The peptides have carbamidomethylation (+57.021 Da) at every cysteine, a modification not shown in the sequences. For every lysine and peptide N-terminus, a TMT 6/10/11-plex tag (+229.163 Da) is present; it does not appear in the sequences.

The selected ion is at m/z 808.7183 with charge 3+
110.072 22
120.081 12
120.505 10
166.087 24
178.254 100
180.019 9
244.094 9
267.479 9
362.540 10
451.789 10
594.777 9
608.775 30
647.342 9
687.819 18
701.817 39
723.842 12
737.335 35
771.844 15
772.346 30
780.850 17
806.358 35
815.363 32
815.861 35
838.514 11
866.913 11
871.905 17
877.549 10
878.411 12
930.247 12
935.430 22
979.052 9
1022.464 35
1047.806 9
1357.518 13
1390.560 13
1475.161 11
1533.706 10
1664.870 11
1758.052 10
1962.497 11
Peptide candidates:
- TCGVCAGSHGWASSLALDQAF [good]
Modifications: only the fixed ones
Formula: C101[13C]4H159N28[15N]O33S2
Calculated mass: 2423.1201 Da
Cleavages seen: 9 of 20
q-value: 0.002
Protein: Hydrogen:quinone oxidoreductase (Dhaf_2742, B8FWF6)
Location: 59-79
Species: Desulfitobacterium hafniense
Specificity: one end was not made by the enzyme
Peaks accounted for:
b11++: 701.817
b14-H2O++ 13C: 815.861
b8+: 1022.464
b12++: 737.335
b14-H2O++: 815.363
b10++: 608.775
y1+: 166.087
b7+: 935.430
immonium H: 110.072
b13++: 780.850
b15-H2O++: 871.905
b13-H2O++: 771.844
b6+: 878.411
immonium F: 120.081
internal DQ: 244.094
b4+: 647.342

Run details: Species of origin: Desulfitobacterium hafniense DCB-2. Recorded for this sample: strain: DCB-2; material: cells; extract: OFF-Gel peptide fraction; fraction: 04. Digestion protease: trypsin. Instrument and fragmentation method: Orbitrap Fusion Lumos, HCD.